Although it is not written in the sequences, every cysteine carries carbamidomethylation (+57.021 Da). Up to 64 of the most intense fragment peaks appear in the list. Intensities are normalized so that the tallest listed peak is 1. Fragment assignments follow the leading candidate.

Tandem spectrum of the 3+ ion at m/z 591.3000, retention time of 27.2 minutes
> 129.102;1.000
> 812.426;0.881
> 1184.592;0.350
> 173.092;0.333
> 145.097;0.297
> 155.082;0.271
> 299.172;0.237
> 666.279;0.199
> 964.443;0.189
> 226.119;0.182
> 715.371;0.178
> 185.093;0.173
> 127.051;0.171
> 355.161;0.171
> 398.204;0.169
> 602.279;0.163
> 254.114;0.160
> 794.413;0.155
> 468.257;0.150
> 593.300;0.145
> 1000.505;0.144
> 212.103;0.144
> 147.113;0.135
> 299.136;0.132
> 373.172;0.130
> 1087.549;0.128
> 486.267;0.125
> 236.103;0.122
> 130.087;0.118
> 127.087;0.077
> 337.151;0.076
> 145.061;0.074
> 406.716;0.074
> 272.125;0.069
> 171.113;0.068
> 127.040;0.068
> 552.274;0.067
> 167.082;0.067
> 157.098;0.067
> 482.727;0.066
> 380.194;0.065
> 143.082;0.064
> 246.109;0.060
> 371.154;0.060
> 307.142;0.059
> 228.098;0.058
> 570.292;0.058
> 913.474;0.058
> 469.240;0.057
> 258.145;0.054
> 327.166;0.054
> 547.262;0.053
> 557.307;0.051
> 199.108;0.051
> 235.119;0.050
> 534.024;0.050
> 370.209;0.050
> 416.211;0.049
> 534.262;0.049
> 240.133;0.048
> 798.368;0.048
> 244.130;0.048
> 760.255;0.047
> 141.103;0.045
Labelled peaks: 147.113 is y_1, 486.267 is y_4, 557.307 is y_5, 715.371 is y_7, 812.426 is y_8, 406.716 is y_8++, 913.474 is y_9, 1000.505 is y_10, 1087.549 is y_11, 1184.592 is y_12, 173.092 is b_2, 416.211 is b_5, 129.102 is y_1-H2O, 130.087 is y_1-NH3, 468.257 is y_4-H2O, 794.413 is y_8-H2O, 155.082 is b_2-H2O, 212.103 is b_3-H2O, 299.136 is b_4-H2O, 398.204 is b_5-H2O, 469.240 is b_6-H2O, 570.292 is b_7-H2O, 145.097 is a_2, 127.051 is internal GS-H2O, 145.061 is internal GS, 157.098 is internal PS-CO, 167.082 is internal PS-H2O, 171.113 is internal VA, 185.093 is internal PS, 199.108 is internal TP, 226.119 is internal GSV-H2O, 228.098 is internal TGS-H2O, 240.133 is internal SVA-H2O, 244.130 is internal GSV, 246.109 is internal TGS, 254.114 is internal PSS-H2O, 258.145 is internal SVA, 272.125 is internal PSS, 327.166 is internal PGTA, 373.172 is internal TPSS
First choice: ATGSVATPSSTPGTAHTTK
Probability correct: 0.99
Modified residues: none
Share of listed intensity explained: 75%
Bonds covered: 11 of 18
From protein: Mucin-5B (MUC5B, Q9HC84)
Organism: Homo sapiens
Neutral mass: 1770.878 Da
Order not shown by the fragments: A1-T2, G3-V5, A6-T7, G13-T14, H16-T18

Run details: Taxon: Homo sapiens. The sample: material: colon mucosa biopsy (sigmoid); clinical group: ulcerative colitis (non-inflamed tissue); method: nanoLC C18, Q Exactive Plus, positive DDA, label-free. The experiment used HCD for fragmentation.